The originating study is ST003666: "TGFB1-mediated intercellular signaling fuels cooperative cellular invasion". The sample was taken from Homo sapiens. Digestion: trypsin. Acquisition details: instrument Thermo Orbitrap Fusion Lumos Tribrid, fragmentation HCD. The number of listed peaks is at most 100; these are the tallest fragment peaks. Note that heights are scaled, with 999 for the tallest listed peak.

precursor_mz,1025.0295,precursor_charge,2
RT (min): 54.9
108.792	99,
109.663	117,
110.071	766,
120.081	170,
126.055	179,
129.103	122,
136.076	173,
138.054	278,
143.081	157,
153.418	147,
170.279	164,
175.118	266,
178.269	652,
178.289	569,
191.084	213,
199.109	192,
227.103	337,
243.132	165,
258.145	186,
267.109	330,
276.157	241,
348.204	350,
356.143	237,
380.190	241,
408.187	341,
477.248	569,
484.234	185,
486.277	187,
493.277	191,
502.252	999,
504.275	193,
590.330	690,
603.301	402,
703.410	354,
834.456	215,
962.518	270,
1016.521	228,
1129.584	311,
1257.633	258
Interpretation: PLHELIMQLLEETPEEK
Chance of being right: 99%
PTMs: none; Calculated monoisotopic mass: 2048.0500 Da; Share of listed intensity explained: 56%; Backbone bonds with an ion: 9 of 16; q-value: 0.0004; From protein: Platelet-activating factor acetylhydrolase IB subunit alpha2 (PAFAH1B2, P68402); Protein positions: 208-224
Fragment ions: 502.252 (y4); 110.071 (immonium H); 590.330 (b5); 477.248 (b4); 603.301 (y5); 703.410 (b6); 348.204 (b3); 227.103 (internal-PE); 267.109 (internal-HE); 962.518 (b8); 276.157 (y2); 1016.521 (p-NH3^2+); 834.456 (b7); 199.109 (internal-TP); 493.277 (internal-LHEL); 486.277 (internal-LIMQ); 258.145 (y2-H2O); 129.103 (y1-H2O)